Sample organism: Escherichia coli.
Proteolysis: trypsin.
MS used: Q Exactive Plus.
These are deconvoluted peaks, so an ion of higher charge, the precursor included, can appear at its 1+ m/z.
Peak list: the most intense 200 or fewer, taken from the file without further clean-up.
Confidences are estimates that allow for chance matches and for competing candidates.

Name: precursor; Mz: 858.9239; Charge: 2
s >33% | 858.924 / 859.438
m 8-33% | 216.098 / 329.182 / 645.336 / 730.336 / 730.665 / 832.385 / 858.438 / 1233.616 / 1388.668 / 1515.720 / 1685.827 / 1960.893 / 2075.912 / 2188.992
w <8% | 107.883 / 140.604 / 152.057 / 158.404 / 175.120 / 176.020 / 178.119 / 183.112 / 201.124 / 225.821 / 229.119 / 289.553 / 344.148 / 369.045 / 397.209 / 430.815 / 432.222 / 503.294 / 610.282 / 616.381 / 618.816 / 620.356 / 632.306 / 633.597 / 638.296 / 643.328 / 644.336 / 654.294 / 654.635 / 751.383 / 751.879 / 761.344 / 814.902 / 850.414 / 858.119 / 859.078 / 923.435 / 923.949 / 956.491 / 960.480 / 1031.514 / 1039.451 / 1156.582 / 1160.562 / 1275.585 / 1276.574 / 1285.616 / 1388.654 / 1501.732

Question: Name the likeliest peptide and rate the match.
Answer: SQILDEAKAEAEQER
Posterior probability: 99%

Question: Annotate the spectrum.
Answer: 175.120: y1+, 432.222: y3+, 632.306: y5+, 761.344: y6+, 832.385: y7+, 960.480: y8+, 1031.514: y9+, 1160.562: y10+, 1275.585: y11+, 638.296: y11++, 1388.668: y12+, 1501.732: y13+, 751.383: y13++, 216.098: b2+, 329.182: b3+, 956.491: b9+, 1156.582: b11+, 1285.616: b12+, 643.328: b12++, 850.414: precursor-NH3++, 858.924: precursor++

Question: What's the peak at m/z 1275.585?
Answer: Assignment for m/z 1275.585: y11+, i.e. the last 11 residues (DEAKAEAEQER), charge 1+.

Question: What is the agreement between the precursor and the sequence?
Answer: By calculation the m/z is 858.9236, which means an error of +0.4 ppm.

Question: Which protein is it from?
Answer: ATP synthase subunit b (atpF, P0ABA2), residues 84 to 98.